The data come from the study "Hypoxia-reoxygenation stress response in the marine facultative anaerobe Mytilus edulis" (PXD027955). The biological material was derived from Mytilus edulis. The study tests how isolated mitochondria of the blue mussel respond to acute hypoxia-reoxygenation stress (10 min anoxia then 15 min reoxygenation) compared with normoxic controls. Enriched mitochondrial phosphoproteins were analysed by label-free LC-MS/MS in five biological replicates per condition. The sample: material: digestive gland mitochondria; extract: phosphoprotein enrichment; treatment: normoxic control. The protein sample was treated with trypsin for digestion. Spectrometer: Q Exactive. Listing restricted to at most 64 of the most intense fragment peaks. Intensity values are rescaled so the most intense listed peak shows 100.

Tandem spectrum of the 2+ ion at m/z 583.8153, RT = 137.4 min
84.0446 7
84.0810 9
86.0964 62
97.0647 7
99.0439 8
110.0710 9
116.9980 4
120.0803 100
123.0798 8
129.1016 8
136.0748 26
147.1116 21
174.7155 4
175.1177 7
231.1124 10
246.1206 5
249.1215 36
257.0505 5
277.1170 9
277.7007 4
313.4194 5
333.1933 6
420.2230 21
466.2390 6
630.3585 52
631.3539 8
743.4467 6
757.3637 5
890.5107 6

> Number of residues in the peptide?
The peptide is 9 residues long.

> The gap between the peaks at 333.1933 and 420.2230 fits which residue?
A residue mass of 87.0320, that of serine (S), matches the observed gap of 87.0297.

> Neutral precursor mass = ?
Result 1165.616 Da; calc: (m/z − 1.00728) × 2.

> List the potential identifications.
#1 EFFLPLSWK	high, 99%

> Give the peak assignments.
ion	m/z
y1	147.11
y2	333.19
y3	420.22
y5	630.36
y6	743.45
y7	890.51
b2	277.12
y1-18	129.10
a2	249.12
imm. E-18	84.04
imm. K-17	84.08
imm. L/I	86.10
imm. F	120.08

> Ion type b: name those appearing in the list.
b2.

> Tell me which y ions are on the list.
y1, y2, y3, y5, y6 and y7.